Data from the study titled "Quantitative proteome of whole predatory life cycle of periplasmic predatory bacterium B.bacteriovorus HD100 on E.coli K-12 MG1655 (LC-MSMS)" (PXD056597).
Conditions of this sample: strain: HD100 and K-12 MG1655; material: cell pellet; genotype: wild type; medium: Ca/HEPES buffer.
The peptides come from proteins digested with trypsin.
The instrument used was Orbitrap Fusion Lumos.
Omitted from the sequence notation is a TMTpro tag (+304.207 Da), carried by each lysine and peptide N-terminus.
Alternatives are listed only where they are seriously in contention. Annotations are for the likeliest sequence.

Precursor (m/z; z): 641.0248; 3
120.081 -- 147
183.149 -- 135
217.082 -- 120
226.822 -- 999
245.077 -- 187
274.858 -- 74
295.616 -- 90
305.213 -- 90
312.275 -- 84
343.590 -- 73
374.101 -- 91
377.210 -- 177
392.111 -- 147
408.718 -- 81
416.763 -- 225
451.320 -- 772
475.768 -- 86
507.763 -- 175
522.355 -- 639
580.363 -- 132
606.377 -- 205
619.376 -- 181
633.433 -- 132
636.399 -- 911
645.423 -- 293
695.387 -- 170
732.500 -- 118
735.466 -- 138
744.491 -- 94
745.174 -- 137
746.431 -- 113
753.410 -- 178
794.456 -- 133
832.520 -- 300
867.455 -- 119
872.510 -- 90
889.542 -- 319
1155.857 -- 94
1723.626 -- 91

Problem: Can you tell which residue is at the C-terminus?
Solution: The residue is lysine (K).

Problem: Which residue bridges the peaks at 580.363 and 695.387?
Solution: Subtraction gives 115.024, which matches the residue mass of aspartate (D) (115.027).

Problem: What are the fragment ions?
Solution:
ion	m/z
y1	451.320
b3	606.377
b4	753.410
y3	695.387
imm(F)	120.081
y4	794.456
y2	580.363
b5	867.455
intact tag	305.213

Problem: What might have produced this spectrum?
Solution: STLM[Oxidation]NFLVDEK
Confidence: 99%
Alternative assignments: -

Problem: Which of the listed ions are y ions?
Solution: y1, y2, y3 and y4.

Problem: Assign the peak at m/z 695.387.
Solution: The ion observed at m/z 695.387 is y3. It represents the last 3 residues (DEK), charge 1+.

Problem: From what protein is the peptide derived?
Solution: GTPase Era (era, Q6MLR4), residues 19 to 29.